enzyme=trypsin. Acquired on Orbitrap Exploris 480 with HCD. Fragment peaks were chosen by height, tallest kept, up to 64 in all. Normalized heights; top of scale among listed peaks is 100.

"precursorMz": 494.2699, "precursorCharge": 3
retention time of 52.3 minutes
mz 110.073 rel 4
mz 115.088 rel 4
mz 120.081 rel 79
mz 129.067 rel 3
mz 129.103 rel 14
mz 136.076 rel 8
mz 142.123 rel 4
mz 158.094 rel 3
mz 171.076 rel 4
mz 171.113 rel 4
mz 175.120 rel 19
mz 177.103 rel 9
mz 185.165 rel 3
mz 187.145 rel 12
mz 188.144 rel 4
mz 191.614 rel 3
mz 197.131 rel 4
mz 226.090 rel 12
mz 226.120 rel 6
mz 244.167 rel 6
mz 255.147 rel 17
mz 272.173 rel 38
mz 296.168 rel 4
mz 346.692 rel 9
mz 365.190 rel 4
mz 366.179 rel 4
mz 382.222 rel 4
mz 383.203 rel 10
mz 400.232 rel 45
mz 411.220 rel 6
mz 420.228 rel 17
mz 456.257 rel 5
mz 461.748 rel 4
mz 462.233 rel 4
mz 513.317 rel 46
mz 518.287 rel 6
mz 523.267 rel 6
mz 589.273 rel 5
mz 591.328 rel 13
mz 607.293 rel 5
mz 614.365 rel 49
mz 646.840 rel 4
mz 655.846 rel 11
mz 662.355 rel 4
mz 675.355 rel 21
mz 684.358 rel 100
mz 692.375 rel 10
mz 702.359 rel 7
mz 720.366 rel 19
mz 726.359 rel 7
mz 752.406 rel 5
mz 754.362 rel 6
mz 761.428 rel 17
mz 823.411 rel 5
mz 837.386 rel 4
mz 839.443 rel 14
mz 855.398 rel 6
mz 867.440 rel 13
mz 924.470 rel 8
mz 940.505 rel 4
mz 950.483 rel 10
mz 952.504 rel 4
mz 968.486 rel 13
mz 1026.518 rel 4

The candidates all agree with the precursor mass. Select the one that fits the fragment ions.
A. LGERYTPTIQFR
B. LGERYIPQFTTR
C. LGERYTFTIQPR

The answer is LGERYTFTIQPR, option C. Matched b and y ions stand at 8 for A, 6 for B and 14 for C.

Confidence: secure
Annotation: 684.358 (y11++) | 120.081 (Imm-F) | 614.365 (y5+) | 513.317 (y4+) | 400.232 (y3+) | 272.173 (y2+) | 675.355 (y11-H2O++) | 720.366 (b6+) | 175.120 (y1+) | 255.147 (y2-NH3+) | 761.428 (y6+) | 839.443 (a7+) | 591.328 (y9++) | 968.486 (b8+) | 867.440 (b7+) | 655.846 (y10++) | 950.483 (b8-H2O+) | 692.375 (a6+) | 383.203 (y3-NH3+) | 136.076 (Imm-Y) | 702.359 (b6-H2O+) | 226.120 (int QP) | 456.257 (b4+) | 646.840 (y10-H2O++) | 171.113 (b2+) | 382.222 (y3-H2O+) | 158.094 (y1-NH3+)